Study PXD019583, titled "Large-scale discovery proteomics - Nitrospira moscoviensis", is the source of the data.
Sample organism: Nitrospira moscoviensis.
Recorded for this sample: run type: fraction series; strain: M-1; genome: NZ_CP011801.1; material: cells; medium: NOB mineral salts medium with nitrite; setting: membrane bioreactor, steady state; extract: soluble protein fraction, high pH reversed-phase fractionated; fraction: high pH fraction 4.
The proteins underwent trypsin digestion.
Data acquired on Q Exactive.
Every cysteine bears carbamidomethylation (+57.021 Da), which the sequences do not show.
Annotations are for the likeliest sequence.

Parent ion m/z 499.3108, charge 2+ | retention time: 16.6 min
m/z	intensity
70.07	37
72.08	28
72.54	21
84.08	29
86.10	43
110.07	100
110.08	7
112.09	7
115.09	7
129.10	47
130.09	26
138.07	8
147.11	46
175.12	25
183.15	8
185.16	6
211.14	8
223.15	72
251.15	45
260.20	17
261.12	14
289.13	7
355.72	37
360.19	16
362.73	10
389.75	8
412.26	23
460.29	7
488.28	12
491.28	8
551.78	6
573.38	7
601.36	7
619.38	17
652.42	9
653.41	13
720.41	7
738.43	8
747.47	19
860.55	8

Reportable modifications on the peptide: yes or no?
No, none to report.

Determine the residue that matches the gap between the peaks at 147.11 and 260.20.
Gap 113.09: leucine or isoleucine (L/I), residue mass 113.08.

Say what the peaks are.
m/z 70.07: P immonium
m/z 72.08: V immonium
m/z 84.08: K-NH3 immonium
m/z 86.10: L/I immonium
m/z 110.07: H immonium
m/z 129.10: y1-H2O
m/z 130.09: y1-NH3
m/z 147.11: y1
m/z 223.15: a2
m/z 251.15: b2
m/z 260.20: y2
m/z 261.12: int(PY)
m/z 360.19: int(PYV)
m/z 488.28: int(KPYV)
m/z 619.38: y5
m/z 720.41: b6-H2O
m/z 738.43: b6
m/z 747.47: y6
m/z 860.55: y7

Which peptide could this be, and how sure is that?
#1 HIKPYVLK [confident, 99%]

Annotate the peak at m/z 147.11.
That peak, m/z 147.11, is y1: the last residue (K), charge 1+.